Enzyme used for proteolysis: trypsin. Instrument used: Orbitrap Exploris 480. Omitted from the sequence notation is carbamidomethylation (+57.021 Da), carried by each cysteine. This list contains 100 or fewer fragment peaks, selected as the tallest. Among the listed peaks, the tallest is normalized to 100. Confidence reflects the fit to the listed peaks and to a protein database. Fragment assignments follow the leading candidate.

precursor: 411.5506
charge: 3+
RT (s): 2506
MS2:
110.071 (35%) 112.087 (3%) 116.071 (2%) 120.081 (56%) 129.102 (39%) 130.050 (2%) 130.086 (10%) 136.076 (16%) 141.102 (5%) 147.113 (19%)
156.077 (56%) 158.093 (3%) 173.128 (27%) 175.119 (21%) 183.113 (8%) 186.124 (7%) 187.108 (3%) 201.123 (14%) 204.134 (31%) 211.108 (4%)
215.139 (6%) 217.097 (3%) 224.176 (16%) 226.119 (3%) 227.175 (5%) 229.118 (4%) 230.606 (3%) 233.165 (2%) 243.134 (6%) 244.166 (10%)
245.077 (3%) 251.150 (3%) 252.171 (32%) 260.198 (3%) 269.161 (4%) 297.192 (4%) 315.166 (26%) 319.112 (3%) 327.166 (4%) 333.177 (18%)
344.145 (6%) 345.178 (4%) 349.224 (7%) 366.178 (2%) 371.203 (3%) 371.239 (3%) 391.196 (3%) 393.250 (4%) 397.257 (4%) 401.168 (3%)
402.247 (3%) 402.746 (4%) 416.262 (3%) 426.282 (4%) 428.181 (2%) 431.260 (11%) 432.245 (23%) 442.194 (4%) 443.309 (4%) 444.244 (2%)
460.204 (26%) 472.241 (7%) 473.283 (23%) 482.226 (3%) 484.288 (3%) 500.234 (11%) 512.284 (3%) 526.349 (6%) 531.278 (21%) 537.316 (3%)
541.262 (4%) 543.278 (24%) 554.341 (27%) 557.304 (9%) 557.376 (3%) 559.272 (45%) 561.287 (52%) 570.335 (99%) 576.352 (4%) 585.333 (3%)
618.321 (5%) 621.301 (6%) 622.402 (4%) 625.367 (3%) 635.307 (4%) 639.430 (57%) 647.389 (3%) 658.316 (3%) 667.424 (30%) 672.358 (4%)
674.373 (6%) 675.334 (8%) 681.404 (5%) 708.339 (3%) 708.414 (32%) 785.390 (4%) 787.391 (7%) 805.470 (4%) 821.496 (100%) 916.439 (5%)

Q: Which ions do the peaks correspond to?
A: {"y_1 +K": 147.113, "y_2 +G": 204.134, "y_3 +E": 333.177, "y_4 +V": 432.245, "y_5 +E": 561.287, "y_6 +I": 674.373, "b_3 +SKE": 345.178, "b_4 +D": 460.204, "b_4++": 230.606, "b_5 +V": 559.272, "b_6 +I": 672.358, "y_1-H2O": 129.102, "y_1-NH3": 130.086, "y_2-H2O": 186.124, "y_2-NH3": 187.108, "y_3-H2O": 315.166, "y_5-H2O": 543.278, "b_3-H2O": 327.166, "b_4-H2O": 442.194, "b_5-H2O": 541.262, "a_5": 531.278, "int(EDV)": 344.145, "int(KEDV)": 472.241}

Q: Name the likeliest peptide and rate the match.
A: SKEDVIEVEGK
Match confidence: 99%